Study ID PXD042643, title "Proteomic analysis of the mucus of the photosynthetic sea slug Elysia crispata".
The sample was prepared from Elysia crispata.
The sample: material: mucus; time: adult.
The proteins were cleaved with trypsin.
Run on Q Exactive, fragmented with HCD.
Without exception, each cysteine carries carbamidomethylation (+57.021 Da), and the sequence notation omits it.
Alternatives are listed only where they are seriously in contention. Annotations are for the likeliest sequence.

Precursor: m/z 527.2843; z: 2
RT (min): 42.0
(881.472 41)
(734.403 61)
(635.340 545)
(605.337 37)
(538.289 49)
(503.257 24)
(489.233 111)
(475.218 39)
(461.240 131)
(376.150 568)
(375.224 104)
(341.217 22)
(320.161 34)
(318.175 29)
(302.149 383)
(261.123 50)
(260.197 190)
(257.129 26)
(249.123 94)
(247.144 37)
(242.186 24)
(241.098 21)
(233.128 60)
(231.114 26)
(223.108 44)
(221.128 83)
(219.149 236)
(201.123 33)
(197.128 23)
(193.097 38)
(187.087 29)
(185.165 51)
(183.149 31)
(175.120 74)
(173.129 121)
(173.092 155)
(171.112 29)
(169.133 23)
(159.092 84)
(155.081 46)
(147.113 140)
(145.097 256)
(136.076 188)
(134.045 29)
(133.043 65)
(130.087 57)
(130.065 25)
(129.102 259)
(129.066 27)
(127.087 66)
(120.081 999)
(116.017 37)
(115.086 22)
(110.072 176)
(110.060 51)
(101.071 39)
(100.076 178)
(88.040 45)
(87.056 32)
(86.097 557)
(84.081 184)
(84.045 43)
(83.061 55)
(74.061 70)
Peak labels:
147.113	y1
260.197	y2
375.224	y3
538.289	y4
635.340	y5
318.175	y5^2+
734.403	y6
881.472	y7
173.092	b2
320.161	b3
129.102	y1-H2O
130.087	y1-NH3
242.186	y2-H2O
155.081	b2-H2O
302.149	b3-H2O
145.097	a2
169.133	internal VP-CO
197.128	internal VP
219.149	internal FV-CO
221.128	internal TF-CO
231.114	internal TF-H2O
233.128	internal PY-CO
247.144	internal FV
249.123	internal TF
261.123	internal PY
376.150	internal PYD
475.218	internal VPYD
489.233	internal PYDI
74.061	immonium T
84.081	immonium K-NH3
86.097	immonium L/I
88.040	immonium D
120.081	immonium F
136.076	immonium Y
Best hit: ATFVPYDIK
Reliability: 0.99
Modified residues: none
Calculated monoisotopic mass: 1052.5542 Da
Error: -0.2 ppm
Matched intensity: 78%
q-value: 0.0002
Source protein: Uncharacterized protein (RRG08_056550, A0AAE1CX29)
Residues: 254-262
Protein's organism: Elysia crispata
Order not shown by the fragments: A1-T2